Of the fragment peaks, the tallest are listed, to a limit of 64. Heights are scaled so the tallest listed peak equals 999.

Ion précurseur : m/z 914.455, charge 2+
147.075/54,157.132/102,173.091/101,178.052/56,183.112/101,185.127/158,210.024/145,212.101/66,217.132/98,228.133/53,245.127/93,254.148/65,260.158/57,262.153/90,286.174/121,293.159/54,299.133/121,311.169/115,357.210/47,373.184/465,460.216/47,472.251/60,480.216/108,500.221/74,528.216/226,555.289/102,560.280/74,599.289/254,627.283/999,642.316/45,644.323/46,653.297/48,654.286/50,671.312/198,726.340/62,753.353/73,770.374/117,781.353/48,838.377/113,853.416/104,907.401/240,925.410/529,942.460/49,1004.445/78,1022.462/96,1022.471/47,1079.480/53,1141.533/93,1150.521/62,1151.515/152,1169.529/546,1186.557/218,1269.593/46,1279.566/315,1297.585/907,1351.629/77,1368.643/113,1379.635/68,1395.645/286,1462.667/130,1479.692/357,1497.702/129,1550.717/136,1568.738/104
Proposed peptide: FGGEHVPNSPFQVTALAG - 99%
Modifications: none
Chemical formula: C83H122N22O25
Calculated mass: 1826.8951 Da
Bonds covered: 10 of 17
Source protein: Filamin-A (FLNA, P21333)
Position in protein: 1726-1743
Species: Homo sapiens
Stretches of unproven order: F1-H5, P7-N8, V13-T14, A17-G18
Annotation: 147.075 -> y2+, 157.132 -> internal AL-CO, 173.091 -> internal TA, 185.127 -> internal AL, 212.101 -> internal PN, 217.132 -> internal PF-CO, 228.133 -> internal QV, 245.127 -> internal PF, 260.158 -> y3+, 286.174 -> internal TAL, 299.133 -> internal PNS, 311.169 -> internal VPN, 357.210 -> internal TALA, 373.184 -> internal PFQ, 460.216 -> internal SPFQ, 472.251 -> internal PFQV, 500.221 -> a5+, 528.216 -> b5+, 599.289 -> a6+, 627.283 -> b6+, 671.312 -> internal PNSPFQ, 838.377 -> b8+, 907.401 -> b9-H2O+, 925.410 -> b9+, 1004.445 -> b10-H2O+, 1022.471 -> b10+, 1141.533 -> a11+, 1151.515 -> b11-H2O+, 1169.529 -> b11+, 1269.593 -> a12+, 1279.566 -> b12-H2O+, 1297.585 -> b12+, 1379.635 -> b13-NH3+, 1479.692 -> b14-H2O+, 1497.702 -> b14+, 1550.717 -> b15-H2O+, 1568.738 -> b15+

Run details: Species: Homo sapiens. Recorded for this sample: material: eccrine sweat; clinical group: healthy. The peptides result from digestion with trypsin. Instrument: Q Exactive Plus. The peak lists were processed by MaxQuant, which moves fragments of known charge to their 1+ m/z.